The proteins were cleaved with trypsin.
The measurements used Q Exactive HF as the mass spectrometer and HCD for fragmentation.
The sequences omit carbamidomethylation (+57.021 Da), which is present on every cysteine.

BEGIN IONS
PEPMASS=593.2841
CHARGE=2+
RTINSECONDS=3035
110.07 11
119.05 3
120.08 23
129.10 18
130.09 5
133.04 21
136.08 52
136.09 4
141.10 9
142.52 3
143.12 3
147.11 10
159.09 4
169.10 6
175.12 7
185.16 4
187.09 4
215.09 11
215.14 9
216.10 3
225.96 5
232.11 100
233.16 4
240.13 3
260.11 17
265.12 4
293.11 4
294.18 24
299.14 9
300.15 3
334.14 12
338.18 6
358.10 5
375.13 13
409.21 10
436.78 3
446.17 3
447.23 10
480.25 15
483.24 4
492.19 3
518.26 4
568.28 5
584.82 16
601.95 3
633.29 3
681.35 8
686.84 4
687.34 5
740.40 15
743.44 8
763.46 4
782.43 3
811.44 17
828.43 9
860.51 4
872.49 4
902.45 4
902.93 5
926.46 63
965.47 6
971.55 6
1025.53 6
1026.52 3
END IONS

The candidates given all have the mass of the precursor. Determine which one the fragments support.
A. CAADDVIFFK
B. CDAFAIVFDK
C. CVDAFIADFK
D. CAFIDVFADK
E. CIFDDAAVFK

C, sequence CVDAFIADFK. Matched fragment ions of the b and y series: 3 for A, 3 for B, 11 for C, 3 for D and 3 for E.

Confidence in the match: very strong, 99%
Peak identities: y1 (147.11); y2 (294.18); y3 (409.21); y4 (480.25); y6 (740.40); y7 (811.44); y8 (926.46); y9 (1025.53); b2 (260.11); b3 (375.13); b4 (446.17); y1-H2O (129.10); y1-NH3 (130.09); a1 (133.04); a2 (232.11); int. IAD (300.15); int. DAF (334.14); int. DAFI (447.23); Imm-F (120.08)